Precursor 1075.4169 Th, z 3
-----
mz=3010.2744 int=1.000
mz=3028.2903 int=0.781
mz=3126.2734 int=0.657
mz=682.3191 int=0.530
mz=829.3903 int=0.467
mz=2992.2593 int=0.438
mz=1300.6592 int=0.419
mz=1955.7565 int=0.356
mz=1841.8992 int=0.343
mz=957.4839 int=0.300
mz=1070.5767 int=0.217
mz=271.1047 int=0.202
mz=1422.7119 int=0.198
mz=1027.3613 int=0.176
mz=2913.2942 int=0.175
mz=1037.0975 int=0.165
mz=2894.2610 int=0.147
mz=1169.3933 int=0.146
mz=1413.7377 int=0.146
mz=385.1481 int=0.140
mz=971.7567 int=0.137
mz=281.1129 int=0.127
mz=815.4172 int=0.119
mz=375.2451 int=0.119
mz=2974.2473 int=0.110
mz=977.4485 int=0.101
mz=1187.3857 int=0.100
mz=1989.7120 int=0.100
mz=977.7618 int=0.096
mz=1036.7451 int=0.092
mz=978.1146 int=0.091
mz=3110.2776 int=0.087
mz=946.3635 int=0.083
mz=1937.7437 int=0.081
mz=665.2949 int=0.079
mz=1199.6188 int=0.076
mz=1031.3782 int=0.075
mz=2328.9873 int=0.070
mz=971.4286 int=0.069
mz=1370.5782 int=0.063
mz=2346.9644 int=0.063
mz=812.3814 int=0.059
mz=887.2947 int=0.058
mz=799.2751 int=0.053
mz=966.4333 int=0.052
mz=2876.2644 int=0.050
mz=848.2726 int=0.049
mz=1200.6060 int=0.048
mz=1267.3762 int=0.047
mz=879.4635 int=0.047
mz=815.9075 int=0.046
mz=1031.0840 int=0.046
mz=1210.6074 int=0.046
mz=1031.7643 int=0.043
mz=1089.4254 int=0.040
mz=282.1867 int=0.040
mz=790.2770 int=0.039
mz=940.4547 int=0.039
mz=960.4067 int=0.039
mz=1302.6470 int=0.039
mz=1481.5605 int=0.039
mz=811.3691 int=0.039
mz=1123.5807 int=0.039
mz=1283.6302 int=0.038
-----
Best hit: DT[Phospho]YSDRS[Phospho]GSSS[Phospho]PDSEITELKFPSINHD, long shot; DTYS[Phospho]DRS[Phospho]GSSS[Phospho]PDSEITELKFPSINHD, long shot; DT[Phospho]YS[Phospho]DRSGSSS[Phospho]PDSEITELKFPSINHD, long shot; DTY[Phospho]S[Phospho]DRSGSSS[Phospho]PDSEITELKFPSINHD, long shot
The doubt is over which residue is modified.
Ions assigned under the best match:
271.1047 → y2
385.1481 → y3
682.3191 → y6
829.3903 → y7
957.4839 → y8
1070.5767 → y9
1199.6188 → y10
1300.6592 → y11
1413.7377 → y12
815.4172 → y14²⁺
1841.8992 → y16
665.2949 → y6-NH3
811.3691 → y7-H2O
940.4547 → y8-NH3
1283.6302 → y11-NH3
887.2947 → b7-H3PO4

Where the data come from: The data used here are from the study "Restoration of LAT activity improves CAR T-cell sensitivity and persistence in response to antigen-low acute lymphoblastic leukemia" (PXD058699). The sample comes from Homo sapiens. Proteins were proteolysed with trypsin. Data were collected on Q Exactive HF-X. Charge deconvolution was applied to those fragments whose charge was readable.